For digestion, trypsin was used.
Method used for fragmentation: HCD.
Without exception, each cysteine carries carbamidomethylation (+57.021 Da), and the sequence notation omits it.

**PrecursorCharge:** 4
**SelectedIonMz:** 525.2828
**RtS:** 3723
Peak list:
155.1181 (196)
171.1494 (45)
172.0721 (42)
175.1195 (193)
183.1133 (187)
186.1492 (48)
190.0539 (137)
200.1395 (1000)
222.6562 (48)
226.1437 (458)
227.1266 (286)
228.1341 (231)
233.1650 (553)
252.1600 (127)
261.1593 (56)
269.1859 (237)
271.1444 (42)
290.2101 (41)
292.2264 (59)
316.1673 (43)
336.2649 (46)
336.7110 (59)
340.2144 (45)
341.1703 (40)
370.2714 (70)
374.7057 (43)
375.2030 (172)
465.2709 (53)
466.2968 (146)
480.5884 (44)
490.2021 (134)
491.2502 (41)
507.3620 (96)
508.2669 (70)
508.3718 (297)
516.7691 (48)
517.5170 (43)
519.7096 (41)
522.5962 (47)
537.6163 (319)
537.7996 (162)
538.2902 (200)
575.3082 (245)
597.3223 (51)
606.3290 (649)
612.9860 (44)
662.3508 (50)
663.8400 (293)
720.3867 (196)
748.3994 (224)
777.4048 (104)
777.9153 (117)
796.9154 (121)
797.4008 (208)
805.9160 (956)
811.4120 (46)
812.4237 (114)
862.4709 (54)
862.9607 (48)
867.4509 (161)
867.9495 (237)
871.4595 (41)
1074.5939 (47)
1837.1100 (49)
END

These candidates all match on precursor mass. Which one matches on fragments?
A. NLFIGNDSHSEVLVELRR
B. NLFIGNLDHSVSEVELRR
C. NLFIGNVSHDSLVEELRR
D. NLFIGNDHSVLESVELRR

Answer B: NLFIGNLDHSVSEVELRR. Matched b and y ions stand at 12 for A, 15 for B, 11 for C and 12 for D.

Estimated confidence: almost certain, 99%
Matched peaks: 172.0721 is int(GN), 175.1195 is y1, 200.1395 is a2, 222.6562 is y3++, 228.1341 is b2, 233.1650 is int(LF-CO), 261.1593 is int(LF), 336.7110 is y5++, 375.2030 is b3, 480.5884 is y12+++, 537.6163 is y14+++, 537.7996 is y9++, 575.3082 is y15+++, 597.3223 is y10-H2O++, 606.3290 is y10++, 663.8400 is y11++, 720.3867 is y12++, 777.4048 is y13++, 796.9154 is y14-H2O++, 797.4008 is y14-NH3++, 805.9160 is y14++, 871.4595 is y7-NH3, 1074.5939 is y9